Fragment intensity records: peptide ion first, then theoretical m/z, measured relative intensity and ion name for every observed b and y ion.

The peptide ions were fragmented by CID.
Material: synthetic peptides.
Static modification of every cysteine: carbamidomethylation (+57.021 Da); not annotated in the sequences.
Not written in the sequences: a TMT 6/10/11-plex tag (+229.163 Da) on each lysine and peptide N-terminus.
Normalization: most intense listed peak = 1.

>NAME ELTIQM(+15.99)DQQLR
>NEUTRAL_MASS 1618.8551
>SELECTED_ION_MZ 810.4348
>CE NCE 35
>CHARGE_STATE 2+
     peak_mz    intensity   annotation
======================================
     288.203        0.020          y_2
     359.213        0.190          b_1
     416.262        0.020          y_3
     472.297        0.170          b_2
     544.320        1.000          y_4
     573.345        0.190          b_3
     574.790        0.040        y_9++
     659.347        0.070          y_5
     686.429        0.240          b_4
     814.487        0.090          b_5
     934.441        0.130          y_7
     961.523        0.060          b_6
    1047.525        0.090          y_8
    1076.550        0.500          b_7
    1148.573        0.140          y_9
    1204.608        0.030          b_8
    1261.657        0.120         y_10
    1332.667        0.040          b_9
    1445.751        0.060         b_10
$$$$

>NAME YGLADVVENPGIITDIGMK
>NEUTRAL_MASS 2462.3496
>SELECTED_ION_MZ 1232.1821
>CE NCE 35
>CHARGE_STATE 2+
     peak_mz    intensity   annotation
======================================
     376.276        0.090          y_1
     393.234        0.020          b_1
     450.255        0.080          b_2
     507.316        0.060          y_2
     563.339        0.140          b_3
     564.338        0.310          y_3
     634.376        0.130          b_4
     677.422        0.570          y_4
     749.403        1.000          b_5
     792.449        0.090          y_5
     848.472        0.430          b_6
     893.496        0.220          y_6
     947.540        0.360          b_7
    1006.580        0.360          y_7
    1007.558        0.080       y_17++
    1076.583        0.520          b_8
    1119.665        0.080          y_8
    1176.686        0.150          y_9
    1190.625        0.830          b_9
    1273.739        0.950         y_10
    1287.678        0.040         b_10
    1344.700        0.080         b_11
    1387.782        0.370         y_11
    1457.784        0.200         b_12
    1516.824        0.280         y_12
    1570.868        0.130         b_13
    1615.893        0.200         y_13
    1671.916        0.030         b_14
    1714.961        0.270         y_14
    1786.943        0.230         b_15
    1829.988        0.060         y_15
    1900.026        0.050         b_16
    1901.025        0.080         y_16
    1957.048        0.020         b_17
$$$$

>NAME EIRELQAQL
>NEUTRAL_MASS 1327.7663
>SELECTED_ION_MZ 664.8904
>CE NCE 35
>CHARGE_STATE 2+
     peak_mz    intensity   annotation
======================================
     260.160        0.020          y_2
     331.198        0.040          y_3
     359.213        0.100          b_1
     379.224        0.060        b_4++
     429.246        0.020        y_7++
     435.766        0.040        b_5++
     459.256        0.020          y_4
     472.297        0.100          b_2
     485.788        0.090        y_8++
     499.795        0.280        b_6++
     535.314        0.210        b_7++
     572.340        0.020          y_5
     599.343        1.000        b_8++
     628.398        0.060          b_3
     757.441        0.050          b_4
     857.484        0.110          y_7
     870.525        0.050          b_5
     970.568        0.150          y_8
     998.583        0.110          b_6
    1069.620        0.100          b_7
    1197.679        0.010          b_8
$$$$

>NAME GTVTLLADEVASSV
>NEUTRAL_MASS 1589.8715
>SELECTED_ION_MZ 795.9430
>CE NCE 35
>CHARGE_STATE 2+
     peak_mz    intensity   annotation
======================================
     287.192        0.016          b_1
     292.150        0.031          y_3
     363.187        0.031          y_4
     462.256        0.031          y_5
     487.308        0.062          b_3
     588.355        0.031          b_4
     591.298        0.031          y_6
     701.440        0.250          b_5
     706.325        0.078          y_7
     777.362        1.000          y_8
     814.524        0.141          b_6
     885.561        0.141          b_7
     890.447        0.062          y_9
    1000.588        0.094          b_8
    1104.578        0.031         y_11
    1129.630        0.109          b_9
    1228.699        0.156         b_10
    1299.736        0.078         b_11
    1386.768        0.016         b_12
$$$$

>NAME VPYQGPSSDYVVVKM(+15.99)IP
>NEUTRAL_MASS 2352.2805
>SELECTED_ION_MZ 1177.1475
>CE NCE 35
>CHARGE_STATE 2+
     peak_mz    intensity   annotation
======================================
     329.239        0.010          b_1
     589.355        0.030          b_3
     717.413        0.090          b_4
     733.448        0.060          y_4
     774.435        0.040          b_5
     818.945        0.020       y_13++
     832.516        0.070          y_5
     931.585        0.050          y_6
     958.520        0.010          b_7
     989.556        0.270       b_14++
    1013.032        0.240       y_16++
    1030.653        0.280          y_7
    1045.552        0.020          b_8
    1063.074        0.240       b_15++
    1119.616        1.000       b_16++
    1160.578        0.090          b_9
    1193.717        0.090          y_8
    1308.744        0.010          y_9
    1323.642        0.020         b_10
    1395.776        0.020         y_10
    1422.710        0.050         b_11
    1521.779        0.080         b_12
    1579.860        0.040         y_12
    1620.847        0.080         b_13
    1636.882        0.050         y_13
$$$$

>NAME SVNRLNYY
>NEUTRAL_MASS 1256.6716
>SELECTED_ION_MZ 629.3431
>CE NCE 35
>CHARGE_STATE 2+
     peak_mz    intensity   annotation
======================================
     182.081        0.010          y_1
     317.202        0.180          b_1
     343.711        0.220        b_4++
     345.145        0.200          y_2
     400.253        0.050        b_5++
     416.271        0.190          b_2
     421.711        0.020        y_6++
     457.274        0.750        b_6++
     459.187        0.060          y_3
     471.246        0.020        y_7++
     530.314        0.540          b_3
     538.806        1.000        b_7++
     572.271        0.140          y_4
     686.415        0.080          b_4
     728.373        0.080          y_5
     799.499        0.050          b_5
     842.416        0.140          y_6
     913.542        0.110          b_6
     941.484        0.180          y_7
    1076.605        0.020          b_7
$$$$

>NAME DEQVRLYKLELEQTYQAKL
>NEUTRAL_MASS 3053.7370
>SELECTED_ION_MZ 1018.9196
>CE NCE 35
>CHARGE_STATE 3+
     peak_mz    intensity   annotation
======================================
     345.197        0.131          b_1
     429.238        0.033        b_5++
     474.240        0.049          b_2
     489.360        0.148          y_2
     560.397        0.180          y_3
     602.298        0.066          b_3
     688.456        0.197          y_4
     701.367        0.033          b_4
     745.940        0.262        b_8++
     782.943        0.016       y_11++
     802.482        0.180        b_9++
     851.519        0.344          y_5
     857.468        0.115          b_5
     867.004        1.000       b_10++
     923.546        0.459       b_11++
     952.567        0.443          y_6
     961.572        0.311       y_12++
     970.552        0.066          b_6
     988.067        0.705       b_12++
    1043.103        0.066       y_13++
    1052.096        0.525       b_13++
    1080.625        0.443          y_7
    1099.646        0.066       y_14++
    1102.620        0.246       b_14++
    1133.615        0.049          b_7
    1177.696        0.066       y_15++
    1184.152        0.115       b_15++
    1209.668        0.197          y_8
    1227.230        0.033       y_16++
    1248.181        0.213       b_16++
    1283.699        0.262       b_17++
    1291.260        0.082       y_17++
    1322.752        0.295          y_9
    1355.781        0.230       y_18++
    1451.794        0.197         y_10
    1490.873        0.016          b_8
    1564.878        0.049         y_11
    1603.957        0.033          b_9
    1733.000        0.016         b_10
    1975.126        0.033         b_12
$$$$

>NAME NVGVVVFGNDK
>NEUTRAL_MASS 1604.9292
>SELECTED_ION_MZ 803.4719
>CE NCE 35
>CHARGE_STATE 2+
     peak_mz    intensity   annotation
======================================
     344.213        0.338          b_1
     376.276        0.817          y_1
     443.282        0.282          b_2
     491.303        0.099          y_2
     500.303        0.451          b_3
     504.290        0.014        y_7++
     553.824        0.014        y_8++
     582.335        0.056        y_9++
     599.371        0.789          b_4
     605.346        0.099          y_3
     631.869        0.056       y_10++
     662.367        0.465          y_4
     698.440        1.000          b_5
     797.508        0.014          b_6
     809.435        0.296          y_5
     908.504        0.605          y_6
     944.577        0.239          b_7
    1001.598        0.085          b_8
    1007.572        0.591          y_7
    1106.641        0.169          y_8
    1115.641        0.070          b_9
    1163.662        0.605          y_9
    1230.668        0.634         b_10
    1262.731        0.296         y_10
$$$$